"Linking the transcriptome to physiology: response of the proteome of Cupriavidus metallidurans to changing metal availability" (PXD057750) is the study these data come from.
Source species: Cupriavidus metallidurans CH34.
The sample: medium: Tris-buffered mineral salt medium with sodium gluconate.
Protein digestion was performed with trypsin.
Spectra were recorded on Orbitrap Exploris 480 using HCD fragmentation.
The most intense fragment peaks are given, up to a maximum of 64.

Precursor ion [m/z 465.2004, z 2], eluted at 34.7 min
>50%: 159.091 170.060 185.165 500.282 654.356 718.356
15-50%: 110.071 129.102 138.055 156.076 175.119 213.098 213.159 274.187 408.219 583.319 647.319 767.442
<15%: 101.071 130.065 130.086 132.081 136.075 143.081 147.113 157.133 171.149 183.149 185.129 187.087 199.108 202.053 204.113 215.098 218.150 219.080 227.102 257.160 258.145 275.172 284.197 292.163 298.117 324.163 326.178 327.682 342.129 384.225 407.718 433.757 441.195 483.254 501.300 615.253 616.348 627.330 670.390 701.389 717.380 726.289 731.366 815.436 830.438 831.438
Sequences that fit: {"WQC(+57.02)ELGH": 0.60}
Labelled peaks:
imm(W)	159.091
y1	156.076
y2	213.098
imm(H)	110.071
y6-NH3	726.289
y5	615.253
b2-NH3	298.117
y3	326.178
imm(Q)	101.071